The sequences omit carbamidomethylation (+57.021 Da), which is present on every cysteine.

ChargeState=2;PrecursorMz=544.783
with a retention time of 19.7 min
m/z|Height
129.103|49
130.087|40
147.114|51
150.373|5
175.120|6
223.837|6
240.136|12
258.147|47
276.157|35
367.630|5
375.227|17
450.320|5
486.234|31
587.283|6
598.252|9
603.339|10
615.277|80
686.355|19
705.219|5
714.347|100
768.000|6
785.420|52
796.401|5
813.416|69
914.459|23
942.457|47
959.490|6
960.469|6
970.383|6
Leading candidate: RDVDEVVEK, confident
PTMs: none
Share of listed intensity explained: 90%
Cleavages seen: 5 of 8
Taxon: Trichoplusia ni
Neutral mass: 1087.551 Da
Order taken from the database: R1-D4
Identified fragments: 147.114 y1, 276.157 y2, 375.227 y3, 603.339 y5, 486.234 b4, 615.277 b5, 714.347 b6, 813.416 b7, 942.457 b8, 129.103 y1-H2O, 130.087 y1-NH3, 258.147 y2-H2O, 914.459 y8-H2O, 598.252 b5-NH3, 587.283 a5, 686.355 a6, 785.420 a7

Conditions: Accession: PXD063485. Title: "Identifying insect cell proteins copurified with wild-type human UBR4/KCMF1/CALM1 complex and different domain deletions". Sample source (organism): Trichoplusia ni. Sample details: strain: High Five cells; material: purified recombinant human UBR4/KCMF1/CALM1 complex with copurified insect proteins; extract: HisTrap affinity and size-exclusion purification. Digested with trypsin. Acquired on Orbitrap Exploris 480 with HCD.